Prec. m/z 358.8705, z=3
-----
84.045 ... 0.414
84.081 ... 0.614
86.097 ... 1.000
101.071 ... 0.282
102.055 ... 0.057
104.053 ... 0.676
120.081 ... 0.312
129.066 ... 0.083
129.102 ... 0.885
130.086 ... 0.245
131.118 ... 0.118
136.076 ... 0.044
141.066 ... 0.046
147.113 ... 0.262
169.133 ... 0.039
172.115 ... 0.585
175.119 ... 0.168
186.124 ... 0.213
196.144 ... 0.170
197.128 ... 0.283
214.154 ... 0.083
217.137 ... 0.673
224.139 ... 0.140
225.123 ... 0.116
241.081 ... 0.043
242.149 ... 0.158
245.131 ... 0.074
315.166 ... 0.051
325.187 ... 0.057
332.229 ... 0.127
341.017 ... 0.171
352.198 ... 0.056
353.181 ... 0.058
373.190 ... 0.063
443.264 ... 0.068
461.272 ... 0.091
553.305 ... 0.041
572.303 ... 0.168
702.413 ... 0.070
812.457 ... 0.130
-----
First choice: MIQLQEGKK - confident
Chemical formula: C46H83N13O14S | Monoisotopic mass: 1073.5903 Da | Error: -0.6 ppm | Intensity explained: 72% | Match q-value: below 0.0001 | Order taken from the database: M1-I2, L4-Q5, G7-K8
Ions assigned: 147.11 is y(1); 332.23 is y(3); 461.27 is y(4); 702.41 is y(6); 245.13 is b(2); 373.19 is b(3); 129.10 is y(1)-H2O; 130.09 is y(1)-NH3; 443.26 is y(4)-H2O; 572.30 is y(5)-NH3; 812.46 is y(7)-H2O; 217.14 is a(2); 186.12 is int GK; 214.15 is int IQ-CO; 242.15 is int IQ; 315.17 is int EGK; 84.05 is immonium E-H2O; 84.08 is immonium K-NH3; 86.10 is immonium L/I; 101.07 is immonium Q; 102.06 is immonium E; 104.05 is immonium M

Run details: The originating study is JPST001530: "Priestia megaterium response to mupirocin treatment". Organism(s): Priestia megaterium NBRC 15308 = ATCC 14581. Proteomic analysis of Priestia megaterium cells on a Q Exactive mass spectrometer. Sample details: strain: NBRC 15308 (ATCC 14581). The protein sample was treated with trypsin for digestion. What were the spectra measured on? Q Exactive.